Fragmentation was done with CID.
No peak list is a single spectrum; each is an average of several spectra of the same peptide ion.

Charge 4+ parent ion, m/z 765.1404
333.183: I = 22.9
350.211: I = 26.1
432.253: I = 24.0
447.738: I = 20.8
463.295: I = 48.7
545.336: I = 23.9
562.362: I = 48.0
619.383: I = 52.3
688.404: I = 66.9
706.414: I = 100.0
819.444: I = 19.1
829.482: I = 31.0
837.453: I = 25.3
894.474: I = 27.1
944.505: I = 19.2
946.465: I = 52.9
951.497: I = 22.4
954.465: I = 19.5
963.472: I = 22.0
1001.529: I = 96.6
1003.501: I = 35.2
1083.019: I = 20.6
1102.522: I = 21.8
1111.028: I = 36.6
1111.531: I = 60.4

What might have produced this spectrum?
HIVLVGSMGGTNPNHPLNSMGN[+0.9840]GNILVWK
Assignment confidence: 98%
Other candidates: none

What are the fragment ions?
| m/z | ion |
|---|---|
| 432.25 | y3 |
| 545.34 | y4 |
| 829.48 | y7 |
| 944.51 | y8 |
| 1001.53 | y9 |
| 946.47 | y17++ |
| 1111.03 | y21++ |
| 350.21 | b3 |
| 463.30 | b4 |
| 562.36 | b5 |
| 619.38 | b6 |
| 706.41 | b7 |
| 837.45 | b8 |
| 894.47 | b9 |
| 447.74 | b9++ |
| 951.50 | b10 |
| 963.47 | b19++ |
| 1102.52 | y21-NH3++ |
| 688.40 | b7-H2O |
| 819.44 | b8-H2O |
| 954.47 | b19-H2O++ |
| 1111.53 | y21++ 13C |

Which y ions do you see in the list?
y3, y4, y7, y8, y9, y17 and y21.

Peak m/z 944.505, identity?
m/z 944.505 represents y8, namely the last 8 residues (NGNILVWK), charge 1+.

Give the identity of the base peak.
m/z 706.414 is due to b7, that is, the first 7 residues (HIVLVGS), charge 1+.

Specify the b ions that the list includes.
b3, b4, b5, b6, b7, b8, b9, b10 and b19.